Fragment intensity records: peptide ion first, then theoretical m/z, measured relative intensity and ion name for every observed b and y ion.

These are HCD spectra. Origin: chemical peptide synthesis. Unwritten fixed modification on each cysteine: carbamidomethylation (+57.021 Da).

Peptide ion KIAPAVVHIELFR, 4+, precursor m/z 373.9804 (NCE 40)
m/z 175.119; relInt 0.52; label y1
m/z 242.186; relInt 0.09; label b2
m/z 313.223; relInt 0.92; label b3
m/z 322.187; relInt 0.20; label y2
m/z 338.203; relInt 0.01; label y8^3
m/z 339.203; relInt 0.01; label y5^2
m/z 407.732; relInt 0.83; label y6^2
m/z 410.276; relInt 0.15; label b4
m/z 435.271; relInt 0.37; label y3
m/z 457.266; relInt 0.08; label y7^2
m/z 481.313; relInt 0.12; label b5
m/z 506.801; relInt 0.01; label y8^2
m/z 542.319; relInt 0.01; label y9^2
m/z 564.314; relInt 0.77; label y4
m/z 580.382; relInt 0.01; label b6
m/z 677.398; relInt 1.00; label y5
m/z 814.457; relInt 0.31; label y6
m/z 913.525; relInt 0.07; label y7
m/z 1012.594; relInt 0.01; label y8
m/z 1083.631; relInt 0.01; label y9

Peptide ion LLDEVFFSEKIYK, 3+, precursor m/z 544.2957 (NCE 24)
m/z 147.113; relInt 0.02; label y1
m/z 227.175; relInt 0.14; label b2
m/z 310.176; relInt 0.02; label y2
m/z 342.202; relInt 0.02; label b3
m/z 384.219; relInt 0.01; label y6^2
m/z 423.260; relInt 0.01; label y3
m/z 457.753; relInt 0.01; label y7^2
m/z 471.245; relInt 0.01; label b4
m/z 531.287; relInt 0.05; label y8^2
m/z 551.355; relInt 0.01; label y4
m/z 570.313; relInt 0.01; label b5
m/z 580.821; relInt 0.08; label y9^2
m/z 645.342; relInt 0.07; label y10^2
m/z 680.398; relInt 0.01; label y5
m/z 702.856; relInt 1.00; label y11^2
m/z 717.382; relInt 0.01; label b6
m/z 759.398; relInt 0.32; label y12^2
m/z 767.430; relInt 0.05; label y6
m/z 914.498; relInt 0.06; label y7
m/z 1061.567; relInt 0.07; label y8
m/z 1160.635; relInt 0.01; label y9

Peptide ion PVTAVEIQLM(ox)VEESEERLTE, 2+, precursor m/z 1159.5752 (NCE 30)
m/z 197.128; relInt 0.52; label b2
m/z 298.176; relInt 0.60; label b3
m/z 369.213; relInt 1.00; label b4
m/z 468.282; relInt 0.37; label b5
m/z 518.293; relInt 0.12; label y4
m/z 597.324; relInt 0.68; label b6
m/z 647.336; relInt 0.19; label y5
m/z 710.408; relInt 0.18; label b7
m/z 863.411; relInt 0.24; label y7
m/z 951.551; relInt 0.18; label b9
m/z 992.453; relInt 0.16; label y8
m/z 1121.496; relInt 0.17; label y9
m/z 1220.564; relInt 0.18; label y10

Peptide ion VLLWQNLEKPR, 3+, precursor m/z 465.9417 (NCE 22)
m/z 175.119; relInt 0.01; label y1
m/z 213.160; relInt 0.18; label b2
m/z 272.172; relInt 0.02; label y2
m/z 321.700; relInt 0.01; label y5^2
m/z 326.244; relInt 0.02; label b3
m/z 378.722; relInt 0.01; label y6^2
m/z 400.267; relInt 0.01; label y3
m/z 442.751; relInt 0.04; label y7^2
m/z 512.323; relInt 0.01; label b4
m/z 529.309; relInt 0.01; label y4
m/z 535.791; relInt 0.27; label y8^2
m/z 592.333; relInt 1.00; label y9^2
m/z 642.393; relInt 0.01; label y5
m/z 648.875; relInt 0.17; label y10^2
m/z 756.436; relInt 0.02; label y6
m/z 884.495; relInt 0.02; label y7
m/z 1070.574; relInt 0.01; label y8

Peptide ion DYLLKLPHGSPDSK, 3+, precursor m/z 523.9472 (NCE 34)
m/z 147.113; relInt 0.19; label y1
m/z 175.090; relInt 0.01; label y3^2
m/z 234.145; relInt 1.00; label y2
m/z 279.098; relInt 0.74; label b2
m/z 349.172; relInt 0.01; label y3
m/z 364.172; relInt 0.14; label y7^2
m/z 392.182; relInt 0.28; label b3
m/z 412.698; relInt 0.23; label y8^2
m/z 422.252; relInt 0.01; label b7^2
m/z 446.225; relInt 0.13; label y4
m/z 469.241; relInt 0.08; label y9^2
m/z 490.782; relInt 0.04; label b8^2
m/z 505.266; relInt 0.05; label b4
m/z 519.293; relInt 0.03; label b9^2
m/z 533.288; relInt 0.21; label y10^2
m/z 562.809; relInt 0.04; label b10^2
m/z 589.830; relInt 0.27; label y11^2
m/z 590.278; relInt 0.17; label y6
m/z 611.335; relInt 0.02; label b11^2
m/z 646.372; relInt 0.17; label y12^2
m/z 668.848; relInt 0.07; label b12^2
m/z 727.337; relInt 0.07; label y7
m/z 746.445; relInt 0.05; label b6
m/z 824.390; relInt 0.34; label y8
m/z 843.497; relInt 0.02; label b7
m/z 937.474; relInt 0.07; label y9
m/z 980.556; relInt 0.01; label b8
m/z 1037.578; relInt 0.01; label b9
m/z 1065.569; relInt 0.02; label y10
m/z 1124.610; relInt 0.01; label b10
m/z 1178.653; relInt 0.01; label y11

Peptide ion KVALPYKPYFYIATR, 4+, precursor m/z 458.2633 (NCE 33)
m/z 174.106; relInt 0.01; label y3^2
m/z 175.119; relInt 0.22; label y1
m/z 228.171; relInt 0.03; label b2
m/z 230.648; relInt 0.04; label y4^2
m/z 276.167; relInt 0.14; label y2
m/z 299.208; relInt 0.05; label b3
m/z 347.204; relInt 1.00; label y3
m/z 412.292; relInt 0.27; label b4
m/z 441.236; relInt 0.01; label y10^3
m/z 449.281; relInt 0.01; label b8^2
m/z 460.288; relInt 0.47; label y4
m/z 473.587; relInt 0.01; label y11^3
m/z 509.345; relInt 0.01; label b5
m/z 530.813; relInt 0.05; label b9^2
m/z 579.819; relInt 0.01; label y9^2
m/z 604.347; relInt 0.04; label b10^2
m/z 623.351; relInt 0.10; label y5
m/z 672.408; relInt 0.03; label b6
m/z 685.879; relInt 0.01; label b11^2
m/z 770.420; relInt 0.01; label y6
m/z 800.503; relInt 0.02; label b7
m/z 933.483; relInt 0.01; label y7
m/z 1030.536; relInt 0.01; label y8

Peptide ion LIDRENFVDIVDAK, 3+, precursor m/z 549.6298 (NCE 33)
m/z 147.113; relInt 0.60; label y1
m/z 218.150; relInt 0.64; label y2
m/z 227.175; relInt 0.17; label b2
m/z 333.177; relInt 0.37; label y3
m/z 371.198; relInt 0.05; label b6^2
m/z 432.245; relInt 0.30; label y4
m/z 444.732; relInt 0.05; label b7^2
m/z 498.303; relInt 0.04; label b4
m/z 545.329; relInt 0.32; label y5
m/z 627.346; relInt 0.04; label b5
m/z 653.344; relInt 0.12; label y11^2
m/z 660.356; relInt 1.00; label y6
m/z 710.857; relInt 0.62; label y12^2
m/z 741.389; relInt 0.50; label b6
m/z 759.425; relInt 0.18; label y7
m/z 767.399; relInt 0.27; label y13^2
m/z 888.457; relInt 0.62; label b7
m/z 987.526; relInt 0.03; label b8
m/z 1102.553; relInt 0.12; label b9

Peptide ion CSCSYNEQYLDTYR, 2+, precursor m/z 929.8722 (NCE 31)
m/z 175.119; relInt 0.23; label y1
m/z 248.070; relInt 0.45; label b2
m/z 338.182; relInt 0.20; label y2
m/z 408.101; relInt 0.48; label b3
m/z 439.230; relInt 0.70; label y3
m/z 495.133; relInt 0.10; label b4
m/z 554.257; relInt 0.62; label y4
m/z 658.196; relInt 0.02; label b5
m/z 667.341; relInt 0.57; label y5
m/z 772.239; relInt 0.04; label b6
m/z 806.341; relInt 0.01; label y12^2
m/z 830.404; relInt 0.79; label y6
m/z 901.281; relInt 0.08; label b7
m/z 958.463; relInt 0.64; label y7
m/z 1029.340; relInt 0.02; label b8
m/z 1087.505; relInt 0.56; label y8
m/z 1201.548; relInt 1.00; label y9
m/z 1364.612; relInt 0.42; label y10
m/z 1451.644; relInt 0.46; label y11
m/z 1611.674; relInt 0.12; label y12

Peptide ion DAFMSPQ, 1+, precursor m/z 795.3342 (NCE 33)
m/z 147.076; relInt 0.26; label y1
m/z 187.071; relInt 0.06; label b2
m/z 244.129; relInt 1.00; label y2
m/z 331.161; relInt 0.16; label y3
m/z 334.140; relInt 0.19; label b3
m/z 462.202; relInt 0.01; label y4
m/z 465.180; relInt 0.03; label b4
m/z 552.212; relInt 0.02; label b5